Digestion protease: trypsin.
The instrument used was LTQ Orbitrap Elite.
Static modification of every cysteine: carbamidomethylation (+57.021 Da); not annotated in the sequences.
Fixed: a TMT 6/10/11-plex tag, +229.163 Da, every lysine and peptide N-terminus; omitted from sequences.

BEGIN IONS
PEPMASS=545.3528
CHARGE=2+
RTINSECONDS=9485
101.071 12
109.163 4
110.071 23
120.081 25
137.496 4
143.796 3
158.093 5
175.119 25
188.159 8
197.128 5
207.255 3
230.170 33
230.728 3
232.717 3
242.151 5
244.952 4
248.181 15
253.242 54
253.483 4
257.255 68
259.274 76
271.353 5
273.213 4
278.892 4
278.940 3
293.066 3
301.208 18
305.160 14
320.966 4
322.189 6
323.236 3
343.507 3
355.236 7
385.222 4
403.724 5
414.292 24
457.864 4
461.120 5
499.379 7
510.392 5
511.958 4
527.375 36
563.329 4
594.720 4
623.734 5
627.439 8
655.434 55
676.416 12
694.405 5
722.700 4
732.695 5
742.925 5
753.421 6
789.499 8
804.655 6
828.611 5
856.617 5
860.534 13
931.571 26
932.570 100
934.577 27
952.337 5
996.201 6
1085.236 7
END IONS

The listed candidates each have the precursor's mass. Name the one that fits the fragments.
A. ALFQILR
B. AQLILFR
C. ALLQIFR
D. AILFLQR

The peptide is ALLQIFR (C). Matched fragment ions of the b and y series: 5 for A, 5 for B, 9 for C and 7 for D.

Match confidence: very high, 98%
Peak identities: imm(Q) 101.071 | imm(F) 120.081 | y1-NH3 158.093 | y1 175.119 | tag ion 230.170 | a1 273.213 | b1 301.208 | y2-NH3 305.160 | y2 322.189 | internal-LLQ 355.236 | b2 414.292 | a3 499.379 | b3 527.375 | y4 563.329 | a4 627.439 | b4 655.434 | y5 676.416 | y6 789.499